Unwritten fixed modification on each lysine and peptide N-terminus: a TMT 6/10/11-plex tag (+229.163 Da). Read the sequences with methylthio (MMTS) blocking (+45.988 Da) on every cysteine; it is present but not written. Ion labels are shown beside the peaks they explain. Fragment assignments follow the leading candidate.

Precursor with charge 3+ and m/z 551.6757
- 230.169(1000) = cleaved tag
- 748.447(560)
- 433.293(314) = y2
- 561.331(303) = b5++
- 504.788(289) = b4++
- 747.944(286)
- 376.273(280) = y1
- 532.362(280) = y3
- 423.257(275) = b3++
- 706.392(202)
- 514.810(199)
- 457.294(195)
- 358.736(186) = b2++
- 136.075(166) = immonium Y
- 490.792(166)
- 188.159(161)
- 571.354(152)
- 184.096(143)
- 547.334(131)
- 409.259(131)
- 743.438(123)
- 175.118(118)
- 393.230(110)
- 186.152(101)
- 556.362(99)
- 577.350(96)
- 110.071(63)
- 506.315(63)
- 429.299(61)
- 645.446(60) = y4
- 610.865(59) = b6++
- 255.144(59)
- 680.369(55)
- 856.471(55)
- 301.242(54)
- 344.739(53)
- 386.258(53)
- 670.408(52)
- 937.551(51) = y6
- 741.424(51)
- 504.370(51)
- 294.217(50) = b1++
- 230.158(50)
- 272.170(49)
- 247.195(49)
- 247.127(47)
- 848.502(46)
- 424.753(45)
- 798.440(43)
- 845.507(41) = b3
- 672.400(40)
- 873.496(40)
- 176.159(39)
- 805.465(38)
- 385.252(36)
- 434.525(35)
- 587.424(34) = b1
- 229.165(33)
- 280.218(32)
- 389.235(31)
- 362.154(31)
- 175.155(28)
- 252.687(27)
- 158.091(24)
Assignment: KEEYIVGK, probability 99%
Modifications: only the fixed ones | Formula: C68[13C]12H132N13[15N]3O20 | Calculated monoisotopic mass: 1652.0117 Da | Error: -3.9 ppm | Matched intensity: 43% | Bonds covered: 7 of 7

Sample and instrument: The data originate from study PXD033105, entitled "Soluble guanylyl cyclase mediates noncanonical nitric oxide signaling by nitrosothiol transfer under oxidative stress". Species listed for the study: Mus musculus and Rattus norvegicus. The sample was digested using trypsin. Acquisition instrument: Q Exactive HF.